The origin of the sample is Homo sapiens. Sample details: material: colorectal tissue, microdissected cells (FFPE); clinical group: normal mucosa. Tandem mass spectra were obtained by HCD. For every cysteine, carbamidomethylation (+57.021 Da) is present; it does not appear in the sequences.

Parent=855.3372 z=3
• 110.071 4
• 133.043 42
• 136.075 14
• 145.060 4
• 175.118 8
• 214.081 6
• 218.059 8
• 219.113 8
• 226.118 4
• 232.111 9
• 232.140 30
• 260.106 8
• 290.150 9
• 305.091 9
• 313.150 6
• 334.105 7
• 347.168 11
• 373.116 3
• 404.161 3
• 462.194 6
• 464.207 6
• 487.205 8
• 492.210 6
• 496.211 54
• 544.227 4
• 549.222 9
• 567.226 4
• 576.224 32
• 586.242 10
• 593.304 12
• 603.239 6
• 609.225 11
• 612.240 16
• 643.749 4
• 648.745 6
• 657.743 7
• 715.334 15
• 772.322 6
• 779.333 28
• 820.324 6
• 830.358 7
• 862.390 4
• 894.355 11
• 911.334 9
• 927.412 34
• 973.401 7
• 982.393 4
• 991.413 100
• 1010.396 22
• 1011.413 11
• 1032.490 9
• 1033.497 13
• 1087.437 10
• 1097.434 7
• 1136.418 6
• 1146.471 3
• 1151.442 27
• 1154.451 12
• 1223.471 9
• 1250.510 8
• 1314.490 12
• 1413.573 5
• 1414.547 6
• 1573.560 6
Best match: GYYHTECVSGCVCPDGLM[+15.9949]DDGR, 0.99
Theoretical neutral mass: 2562.9872 Da; Mass error: +1.0 ppm; Bonds covered: 14 of 21; Protein match: Mucin-2 (MUC2, Q02817); Organism: Homo sapiens; Measured neutral mass: 2562.990 Da; Order not fixed by the main ion series: G1-C7, G16-L17
Fragment assignments:
* 991.413 = y9
* 496.211 = y9^2
* 133.043 = immonium C(cam)
* 927.412 = y9-64
* 576.224 = y10^2
* 232.140 = y2
* 779.333 = y7
* 1151.442 = y10
* 1010.396 = b8
* 715.334 = y7-64
* 136.075 = immonium Y
* 1314.490 = b11
* 1154.451 = b10
* 347.168 = y3
* 609.225 = y5
* 894.355 = y8
* 1087.437 = y10-64
* 911.334 = b7
* 305.091 = int SGC
* 549.222 = b9^2
* 232.111 = int CV-28
* 260.106 = int CV
* 218.059 = int GC
* 1250.510 = y11
* 487.205 = y9-18^2
* 175.118 = y1
* 1097.434 = b9
* 657.743 = b11^2
* 973.401 = y9-18
* 830.358 = y8-64
* 1573.560 = b13
* 462.194 = y4
* 464.207 = y9-64^2
* 648.745 = b11-18^2
* 145.060 = int SG
* 544.227 = y10-64^2
* 110.071 = immonium H
* 567.226 = y10-18^2
* 404.161 = int CVSG
* 373.116 = int CPD